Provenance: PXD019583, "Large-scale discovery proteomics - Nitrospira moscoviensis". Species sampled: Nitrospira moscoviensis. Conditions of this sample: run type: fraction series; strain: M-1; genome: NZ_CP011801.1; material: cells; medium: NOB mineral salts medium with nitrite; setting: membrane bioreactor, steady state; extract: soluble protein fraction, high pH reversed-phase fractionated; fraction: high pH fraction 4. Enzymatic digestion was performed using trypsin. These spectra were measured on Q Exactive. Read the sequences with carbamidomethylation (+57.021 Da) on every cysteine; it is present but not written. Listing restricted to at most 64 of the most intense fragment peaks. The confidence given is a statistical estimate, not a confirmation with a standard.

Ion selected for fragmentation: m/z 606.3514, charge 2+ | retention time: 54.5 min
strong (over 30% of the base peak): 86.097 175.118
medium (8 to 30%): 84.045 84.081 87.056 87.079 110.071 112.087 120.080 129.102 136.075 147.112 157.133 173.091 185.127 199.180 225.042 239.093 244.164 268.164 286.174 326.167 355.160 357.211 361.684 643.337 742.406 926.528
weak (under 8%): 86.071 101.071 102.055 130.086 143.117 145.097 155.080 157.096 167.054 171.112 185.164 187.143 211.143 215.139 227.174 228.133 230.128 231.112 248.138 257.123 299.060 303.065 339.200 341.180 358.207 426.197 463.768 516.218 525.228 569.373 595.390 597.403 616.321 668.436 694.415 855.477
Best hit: ATIALVGDINPK
How sure: 99%
Other candidates: n/a
Formula: C54H94N14O17; Monoisotopic mass: 1210.6921 Da; Error: -3.2 ppm; Share of listed intensity explained: 46%; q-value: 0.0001; Protein match: Putative Peptidase M16 (NITMOv2_4603, A0A0K2GJ59); Position in protein: 298-309; Neutral mass: 1210.688 Da
Assigned peaks:
| m/z | ion |
|---|---|
| 86.097 | L/I immonium |
| 129.102 | y1-H2O |
| 244.164 | y2 |
| 268.164 | b3-H2O |
| 643.337 | y6 |
| 286.174 | b3 |
| 357.211 | b4 |
| 742.406 | y7 |
| 84.081 | K-NH3 immonium |
| 147.112 | y1 |
| 926.528 | y9 |
| 173.091 | b2 |
| 87.056 | N immonium |
| 358.207 | y3 |
| 463.768 | y9^2 |
| 339.200 | b4-H2O |
| 145.097 | a2 |
| 155.080 | b2-H2O |
| 130.086 | y1-NH3 |
| 341.180 | y3-NH3 |